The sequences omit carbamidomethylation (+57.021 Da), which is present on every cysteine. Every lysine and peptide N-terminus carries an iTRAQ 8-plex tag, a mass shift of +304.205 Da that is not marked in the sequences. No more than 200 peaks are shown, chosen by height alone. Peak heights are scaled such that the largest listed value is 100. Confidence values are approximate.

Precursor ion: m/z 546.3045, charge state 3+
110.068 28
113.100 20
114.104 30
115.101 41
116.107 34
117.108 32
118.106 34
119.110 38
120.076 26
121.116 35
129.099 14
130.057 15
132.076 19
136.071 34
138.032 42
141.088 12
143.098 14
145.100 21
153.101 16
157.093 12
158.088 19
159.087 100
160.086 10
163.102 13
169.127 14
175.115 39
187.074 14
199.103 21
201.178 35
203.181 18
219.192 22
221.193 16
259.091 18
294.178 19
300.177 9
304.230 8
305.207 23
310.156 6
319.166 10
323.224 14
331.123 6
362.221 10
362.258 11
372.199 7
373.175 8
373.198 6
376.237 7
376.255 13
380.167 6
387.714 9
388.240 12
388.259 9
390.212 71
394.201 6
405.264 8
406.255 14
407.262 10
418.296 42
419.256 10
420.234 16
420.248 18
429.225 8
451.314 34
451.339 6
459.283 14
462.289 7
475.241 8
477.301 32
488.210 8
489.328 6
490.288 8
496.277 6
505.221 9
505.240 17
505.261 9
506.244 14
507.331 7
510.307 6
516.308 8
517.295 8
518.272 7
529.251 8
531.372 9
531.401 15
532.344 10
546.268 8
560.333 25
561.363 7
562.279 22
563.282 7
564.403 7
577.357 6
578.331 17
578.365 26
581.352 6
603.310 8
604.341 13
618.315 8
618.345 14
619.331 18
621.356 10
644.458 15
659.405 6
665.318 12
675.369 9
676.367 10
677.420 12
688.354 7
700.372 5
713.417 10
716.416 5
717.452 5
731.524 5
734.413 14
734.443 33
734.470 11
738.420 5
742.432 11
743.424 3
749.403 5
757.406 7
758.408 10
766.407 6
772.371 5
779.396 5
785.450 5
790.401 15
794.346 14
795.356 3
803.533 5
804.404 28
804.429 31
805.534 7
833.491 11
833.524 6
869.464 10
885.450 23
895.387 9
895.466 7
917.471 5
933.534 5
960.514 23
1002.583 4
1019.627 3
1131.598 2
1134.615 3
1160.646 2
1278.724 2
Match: TATVGVWIDAGSR
Estimated probability: 99%
Mods: only the fixed ones; Molecular formula: C65[13C]7H117N20[15N]O22; Intensity explained: 26%; Residues whose order the peaks leave open: T3-V4, G11-R13
Fragment assignments:
y4: 390.212
reporter: 115.101
reporter: 119.110
reporter: 121.116
reporter: 118.106
reporter: 116.107
b5: 734.443
b2: 477.301
reporter: 117.108
reporter: 114.104
y7: 804.404
b3-H2O: 560.333
y8-H2O: 885.450
y5: 505.240
b1: 406.255
b2-H2O: 459.283
b4: 677.420
b6: 833.491
y3: 319.166
y5-NH3: 488.210
y6: 618.315
y4-H2O: 372.199
b4-H2O: 659.405
b5-H2O: 716.416

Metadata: Sample organism: Arachis hypogaea. Sample conditions: run type: fraction series; material: shell; extract: high-pH reversed-phase peptide fraction; itraq channels: mixed treatment conditions. The peptides come from proteins digested with trypsin. Spectra were acquired on TripleTOF 5600.